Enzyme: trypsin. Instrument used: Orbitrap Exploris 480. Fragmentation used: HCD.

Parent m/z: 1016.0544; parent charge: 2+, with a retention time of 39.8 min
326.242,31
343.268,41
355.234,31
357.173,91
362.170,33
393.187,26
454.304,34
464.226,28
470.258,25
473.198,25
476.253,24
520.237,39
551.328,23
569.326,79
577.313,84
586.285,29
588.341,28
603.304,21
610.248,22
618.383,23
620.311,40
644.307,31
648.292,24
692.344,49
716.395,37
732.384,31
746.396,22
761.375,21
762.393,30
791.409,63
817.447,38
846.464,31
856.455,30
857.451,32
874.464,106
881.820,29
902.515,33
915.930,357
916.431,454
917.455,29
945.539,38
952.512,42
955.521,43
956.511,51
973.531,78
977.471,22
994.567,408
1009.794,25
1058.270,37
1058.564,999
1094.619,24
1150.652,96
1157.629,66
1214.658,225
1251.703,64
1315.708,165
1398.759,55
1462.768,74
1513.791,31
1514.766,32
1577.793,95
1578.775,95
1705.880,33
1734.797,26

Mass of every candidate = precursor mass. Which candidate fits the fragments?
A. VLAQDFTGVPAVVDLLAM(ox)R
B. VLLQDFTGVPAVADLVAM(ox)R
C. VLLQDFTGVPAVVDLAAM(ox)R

Answer: C
Counting the matched b and y ions gives 2 for A, 16 for B and 19 for C.

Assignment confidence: 99%
Ion assignments: 1058.564 [y(10)]; 994.567 [y(10)-CH4SO]; 1214.658 [y(12)]; 1315.708 [y(13)]; 874.464 [b(8)]; 1150.652 [y(12)-CH4SO]; 1577.793 [y(15)]; 357.173 [int LQD]; 577.313 [y(5)]; 569.326 [b(5)]; 973.531 [b(9)]; 1462.768 [y(14)]; 1157.629 [y(11)]; 1251.703 [y(13)-CH4SO]; 791.409 [y(7)]; 956.511 [b(9)-NH3]; 692.344 [y(6)]; 955.521 [b(9)-H2O]; 817.447 [b(7)]; 945.539 [a(9)]; 716.395 [b(6)]; 454.304 [b(4)]; 1705.880 [y(16)]; 857.451 [b(8)-NH3]; 326.242 [b(3)]; 846.464 [a(8)]; 355.234 [int LLQ]; 1513.791 [y(15)-CH4SO]; 856.455 [b(8)-H2O]; 464.226 [y(4)]; 393.187 [y(3)]; 470.258 [int LLQD]; 551.328 [b(5)-H2O]